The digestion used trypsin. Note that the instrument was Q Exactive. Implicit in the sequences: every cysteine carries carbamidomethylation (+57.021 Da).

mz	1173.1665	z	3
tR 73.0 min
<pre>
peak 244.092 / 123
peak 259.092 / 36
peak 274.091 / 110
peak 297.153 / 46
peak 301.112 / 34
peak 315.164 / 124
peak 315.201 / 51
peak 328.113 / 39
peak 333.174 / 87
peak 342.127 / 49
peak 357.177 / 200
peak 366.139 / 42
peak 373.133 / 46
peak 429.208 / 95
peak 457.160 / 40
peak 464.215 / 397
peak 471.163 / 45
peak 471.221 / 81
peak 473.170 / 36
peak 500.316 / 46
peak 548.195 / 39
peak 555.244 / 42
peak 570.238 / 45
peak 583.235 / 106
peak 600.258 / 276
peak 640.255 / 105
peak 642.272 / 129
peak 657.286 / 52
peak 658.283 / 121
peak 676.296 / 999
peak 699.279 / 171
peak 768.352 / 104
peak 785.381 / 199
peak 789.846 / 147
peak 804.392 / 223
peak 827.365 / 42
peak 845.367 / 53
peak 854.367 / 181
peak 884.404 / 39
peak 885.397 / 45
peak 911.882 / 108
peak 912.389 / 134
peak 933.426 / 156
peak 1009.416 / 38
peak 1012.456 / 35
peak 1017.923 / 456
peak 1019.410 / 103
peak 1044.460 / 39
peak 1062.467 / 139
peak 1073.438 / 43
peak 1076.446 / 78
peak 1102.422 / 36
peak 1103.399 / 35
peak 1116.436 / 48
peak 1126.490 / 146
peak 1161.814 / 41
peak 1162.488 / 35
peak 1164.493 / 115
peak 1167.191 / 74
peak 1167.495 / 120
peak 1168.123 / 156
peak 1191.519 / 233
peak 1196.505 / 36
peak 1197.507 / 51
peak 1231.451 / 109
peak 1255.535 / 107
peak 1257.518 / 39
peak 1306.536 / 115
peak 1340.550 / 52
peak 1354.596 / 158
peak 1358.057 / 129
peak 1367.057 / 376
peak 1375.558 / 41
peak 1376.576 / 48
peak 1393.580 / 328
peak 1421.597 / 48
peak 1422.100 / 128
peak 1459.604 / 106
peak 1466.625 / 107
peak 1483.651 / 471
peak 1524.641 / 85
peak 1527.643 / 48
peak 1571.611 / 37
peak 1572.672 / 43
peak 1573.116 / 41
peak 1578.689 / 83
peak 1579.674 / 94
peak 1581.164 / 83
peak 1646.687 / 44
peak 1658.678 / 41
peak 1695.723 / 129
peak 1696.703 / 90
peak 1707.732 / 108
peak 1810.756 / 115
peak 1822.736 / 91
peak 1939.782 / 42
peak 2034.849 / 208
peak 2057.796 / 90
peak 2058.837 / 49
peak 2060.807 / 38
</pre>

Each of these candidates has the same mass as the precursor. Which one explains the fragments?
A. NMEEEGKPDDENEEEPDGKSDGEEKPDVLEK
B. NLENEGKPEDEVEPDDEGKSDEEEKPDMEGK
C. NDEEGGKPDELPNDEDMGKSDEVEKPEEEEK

Candidate B. b and y ions that find a matching peak: 0 for A, 35 for B and 2 for C.

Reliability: 0.98
Fragment assignments: 244.092 -> int EN, 259.092 -> int EE, 301.112 -> int NEG, 315.164 -> y3-H2O, 328.113 -> int PDD, 333.174 -> y3, 342.127 -> int PED, 357.177 -> b3, 373.133 -> int ENE, 429.208 -> int NEGK, 464.215 -> y4, 471.221 -> b4, 473.170 -> int PDME, 555.244 -> b10-NH3 2+, 570.238 -> int PEDEV, 583.235 -> b5-NH3, 600.258 -> b5, 640.255 -> b6-NH3, 642.272 -> int PDDEGK, 657.286 -> b6, 658.283 -> y6-H2O, 676.296 -> y6, 699.279 -> int PEDEVE, 768.352 -> b7-NH3, 785.381 -> b7, 789.846 -> y14 2+, 804.392 -> y7, 845.367 -> y15-H2O 2+, 854.367 -> y15 2+, 911.882 -> y16 2+, 912.389 -> y16 2+ iso1, 933.426 -> y8, 1009.416 -> y18-NH3 2+, 1017.923 -> y18 2+, 1044.460 -> y9-H2O, 1062.467 -> y9, 1073.438 -> y19-H2O 2+, 1126.490 -> b10, 1167.495 -> precursor-NH3 3+, 1191.519 -> y10, 1196.505 -> y21 2+, 1255.535 -> b11, 1306.536 -> y11, 1354.596 -> b12, 1358.057 -> y24-H2O 2+, 1367.057 -> y24 2+, 1375.558 -> y12-H2O, 1376.576 -> y12-NH3, 1393.580 -> y12, 1421.597 -> b25 2+, 1422.100 -> y25-H2O 2+, 1459.604 -> y26 2+, 1466.625 -> b13-NH3, 1483.651 -> b13, 1527.643 -> b27 2+, 1572.672 -> y28-NH3 2+, 1578.689 -> y14, 1581.164 -> y28 2+, 1695.723 -> b15, 1707.732 -> y15, 1810.756 -> b16, 1822.736 -> y16, 1939.782 -> b17, 2034.849 -> y18